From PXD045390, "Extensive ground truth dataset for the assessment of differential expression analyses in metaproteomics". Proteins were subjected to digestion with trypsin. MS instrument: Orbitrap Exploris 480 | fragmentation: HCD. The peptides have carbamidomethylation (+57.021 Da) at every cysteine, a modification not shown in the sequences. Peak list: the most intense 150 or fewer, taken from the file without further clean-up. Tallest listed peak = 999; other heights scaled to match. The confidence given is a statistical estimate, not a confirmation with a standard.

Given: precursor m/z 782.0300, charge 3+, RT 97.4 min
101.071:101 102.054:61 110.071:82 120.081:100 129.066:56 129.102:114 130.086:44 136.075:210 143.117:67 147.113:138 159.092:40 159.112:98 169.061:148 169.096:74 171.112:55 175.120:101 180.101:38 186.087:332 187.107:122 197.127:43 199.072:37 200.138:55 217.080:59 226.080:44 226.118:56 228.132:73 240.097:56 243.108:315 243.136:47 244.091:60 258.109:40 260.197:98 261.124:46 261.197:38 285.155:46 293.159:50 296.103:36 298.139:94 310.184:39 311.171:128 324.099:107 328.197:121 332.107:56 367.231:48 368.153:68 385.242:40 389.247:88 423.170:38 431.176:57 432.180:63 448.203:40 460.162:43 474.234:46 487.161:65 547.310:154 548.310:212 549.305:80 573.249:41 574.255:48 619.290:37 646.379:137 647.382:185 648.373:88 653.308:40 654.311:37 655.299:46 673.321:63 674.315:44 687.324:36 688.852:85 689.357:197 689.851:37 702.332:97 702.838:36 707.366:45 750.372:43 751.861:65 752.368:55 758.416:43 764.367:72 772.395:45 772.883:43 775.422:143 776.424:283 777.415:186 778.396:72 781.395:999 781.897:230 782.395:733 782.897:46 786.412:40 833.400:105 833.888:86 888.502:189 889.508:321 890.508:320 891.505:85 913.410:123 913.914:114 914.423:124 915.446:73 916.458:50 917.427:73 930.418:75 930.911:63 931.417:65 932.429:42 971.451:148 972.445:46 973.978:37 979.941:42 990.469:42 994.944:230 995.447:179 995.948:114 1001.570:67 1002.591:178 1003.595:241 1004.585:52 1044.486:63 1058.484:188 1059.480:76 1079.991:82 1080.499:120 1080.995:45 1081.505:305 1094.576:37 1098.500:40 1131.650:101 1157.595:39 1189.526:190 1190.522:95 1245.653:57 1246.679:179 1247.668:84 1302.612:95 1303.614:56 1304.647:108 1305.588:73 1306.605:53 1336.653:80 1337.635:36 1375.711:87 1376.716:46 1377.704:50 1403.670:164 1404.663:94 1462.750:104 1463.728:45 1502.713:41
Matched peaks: 101.07 (Imm-Q); 102.05 (Imm-E); 110.07 (Imm-H); 136.08 (Imm-Y); 169.06 (b2-17); 175.12 (y1); 186.09 (b2); 226.08 (b3-17); 243.11 (b3); 389.25 (y3); 423.17 (int. CYV); 487.16 (int. YCY); 702.33 (y13^2); 702.84 (y13^2 isotope); 751.86 (y14^2); 752.37 (y14^2 isotope); 833.40 (y15^2); 913.41 (y16^2); 913.91 (y16^2 isotope); 914.42 (y16^2 2nd isotope); 971.45 (y9); 972.45 (y9 isotope); 994.94 (y17^2); 995.45 (y17^2 isotope); 995.95 (y17^2 2nd isotope); 1058.48 (y10); 1059.48 (y10 isotope); 1079.99 (y19^2); 1080.50 (y19^2 isotope); 1081.00 (y19^2 2nd isotope); 1189.53 (y11); 1190.52 (y11 isotope); 1302.61 (y12); 1303.61 (y12 isotope); 1403.67 (y13); 1404.66 (y13 isotope); 1502.71 (y14)
Top hit: GQGIYCYVTLMSGHEGSDTLR, probability 0.95; or GQGIYCYVTLM(ox)AGHEGSDTLR, probability 0.05
The fragments do not clearly separate these candidates.
Chemical formula: C99H154N28O34S2; Monoisotopic mass: 2343.0624 Da; Bonds covered: 13 of 20; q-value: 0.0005; Neutral mass: 2343.068 Da; Residues the ladder does not order: G1-Q2, G13-D18, T19-L20